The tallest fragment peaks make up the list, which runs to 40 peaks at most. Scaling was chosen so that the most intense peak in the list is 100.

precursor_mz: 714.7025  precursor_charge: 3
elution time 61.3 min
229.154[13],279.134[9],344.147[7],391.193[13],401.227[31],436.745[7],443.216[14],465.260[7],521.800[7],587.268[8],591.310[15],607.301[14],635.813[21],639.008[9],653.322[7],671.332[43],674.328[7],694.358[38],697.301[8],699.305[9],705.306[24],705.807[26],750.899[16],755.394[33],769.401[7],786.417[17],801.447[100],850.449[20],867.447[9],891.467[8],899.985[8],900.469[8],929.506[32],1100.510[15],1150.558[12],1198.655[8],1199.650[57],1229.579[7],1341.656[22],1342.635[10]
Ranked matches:
1. DDIVQAITDELGAPLSLSER | 99%
PTMs: none
Formula: C91H152N24O35
Theoretical neutral mass: 2141.0852 Da
Precursor mass error: +0.2 ppm
Explained intensity: 57%
Bonds covered: 11 of 19
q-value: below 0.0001
Observed mass: 2141.086 Da
Identified fragments: 344.147 b3, 391.193 y3, 401.227 y7++, 436.745 y8++, 443.216 b4, 465.260 y9++, 521.800 y10++, 591.310 y5, 694.358 y13++, 750.899 y14++, 755.394 b7, 786.417 y15++, 801.447 y7, 850.449 y16++, 891.467 y17-NH3++, 899.985 y17++, 929.506 y9, 1100.510 b10, 1341.656 b13

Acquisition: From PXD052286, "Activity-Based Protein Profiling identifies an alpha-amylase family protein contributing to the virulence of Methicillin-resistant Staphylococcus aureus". Organism: Staphylococcus aureus. Sample conditions: strain: USA300 JE2; material: cells; medium: tryptic soy agar with 100 mM MgCl2; time: 24 h growth; extract: streptavidin enrichment of probe-labelled proteins. The proteins had been digested by trypsin. Fragment spectra were generated by CID and measured on LTQ Orbitrap.